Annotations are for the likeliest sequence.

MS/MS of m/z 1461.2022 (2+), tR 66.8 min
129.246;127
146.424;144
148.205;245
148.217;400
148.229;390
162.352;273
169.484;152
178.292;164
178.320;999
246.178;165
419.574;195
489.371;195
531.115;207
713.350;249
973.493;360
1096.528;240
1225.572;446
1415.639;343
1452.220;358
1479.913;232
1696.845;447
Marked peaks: 713.35: b_8-H2O; 973.49: y_9; 1096.53: b_11; 1225.57: b_12; 1452.22: parent-H2O++; 1696.85: y_16
Possible sequences:
1. [+42.0106]-SSAVTATAVHEEPALPTEDLPSSPETSR - 0.60
Neutral mass: 2920.390 Da

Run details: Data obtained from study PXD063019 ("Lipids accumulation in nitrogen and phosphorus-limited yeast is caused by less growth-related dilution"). The study's record names Yarrowia lipolytica and Rhodotorula toruloides. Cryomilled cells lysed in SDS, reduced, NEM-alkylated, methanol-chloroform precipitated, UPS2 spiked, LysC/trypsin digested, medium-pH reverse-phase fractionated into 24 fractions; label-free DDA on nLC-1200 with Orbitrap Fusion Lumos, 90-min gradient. Experimental condition: strain: IFO0880; material: cells; method: label-free data-dependent acquisition, Orbitrap Fusion Lumos. Digestion of the proteins employed trypsin. Frag. method: HCD.